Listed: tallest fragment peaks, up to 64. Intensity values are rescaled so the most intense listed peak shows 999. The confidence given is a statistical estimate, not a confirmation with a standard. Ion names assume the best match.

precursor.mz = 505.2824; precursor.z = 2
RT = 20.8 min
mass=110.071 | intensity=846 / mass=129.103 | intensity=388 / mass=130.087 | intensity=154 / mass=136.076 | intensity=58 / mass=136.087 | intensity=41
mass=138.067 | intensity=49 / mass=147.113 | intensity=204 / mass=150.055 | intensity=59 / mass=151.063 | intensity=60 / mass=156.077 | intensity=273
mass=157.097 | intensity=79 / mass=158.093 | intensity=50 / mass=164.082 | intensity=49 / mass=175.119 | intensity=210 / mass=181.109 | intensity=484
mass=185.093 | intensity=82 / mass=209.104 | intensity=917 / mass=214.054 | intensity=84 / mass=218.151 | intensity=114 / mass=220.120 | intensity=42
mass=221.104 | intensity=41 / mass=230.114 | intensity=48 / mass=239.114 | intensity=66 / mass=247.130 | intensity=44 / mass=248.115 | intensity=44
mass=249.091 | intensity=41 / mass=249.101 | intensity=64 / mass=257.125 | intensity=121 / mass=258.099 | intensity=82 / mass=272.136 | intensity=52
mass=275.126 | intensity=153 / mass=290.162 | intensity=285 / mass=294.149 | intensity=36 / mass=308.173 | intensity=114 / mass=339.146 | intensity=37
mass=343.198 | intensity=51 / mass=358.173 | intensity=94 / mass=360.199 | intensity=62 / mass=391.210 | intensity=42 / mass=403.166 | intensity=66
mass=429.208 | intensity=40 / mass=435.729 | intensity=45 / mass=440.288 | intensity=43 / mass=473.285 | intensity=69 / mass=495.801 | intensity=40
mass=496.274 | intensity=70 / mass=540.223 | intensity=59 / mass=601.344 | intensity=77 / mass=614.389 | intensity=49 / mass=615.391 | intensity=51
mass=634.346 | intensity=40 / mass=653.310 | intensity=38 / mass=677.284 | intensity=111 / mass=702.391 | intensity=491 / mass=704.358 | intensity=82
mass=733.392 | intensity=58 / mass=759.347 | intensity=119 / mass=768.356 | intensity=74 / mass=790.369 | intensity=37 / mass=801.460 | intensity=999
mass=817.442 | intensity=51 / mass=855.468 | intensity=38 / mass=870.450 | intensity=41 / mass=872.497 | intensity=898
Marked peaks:
* 175.119 = y_1
* 360.199 = y_3
* 473.285 = y_4
* 601.344 = y_5
* 702.391 = y_6
* 801.460 = y_7
* 872.497 = y_8
* 209.104 = b_2
* 308.173 = b_3
* 158.093 = y_1-NH3
* 272.136 = y_2-NH3
* 855.468 = y_8-NH3
* 290.162 = b_3-H2O
* 391.210 = b_4-H2O
* 181.109 = a_2
* 496.274 = precursor-H2O^2
* 230.114 = int TQ
* 343.198 = int TQL
* 110.071 = immonium H
Peptide matches:
#1 HAVTQLANR [very strong]
Monoisotopic mass: 1008.5465 Da
Matched intensity: 62%
Cleavages seen: 7 of 8
Protein match: T-complex protein 1 subunit beta (CCT2, P78371)
Neutral mass: 1008.550 Da
Residues whose order the peaks leave open: A7-N8

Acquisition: In terms of species, the sample is from Homo sapiens. The sample: clinical group: histologically normal; time: adult; material: frontal cortex; extract: basic reversed-phase peptide fractionation; method: basic reversed-phase fractionation, LTQ Orbitrap Elite; fraction: 24. The peptide ions were fragmented by HCD.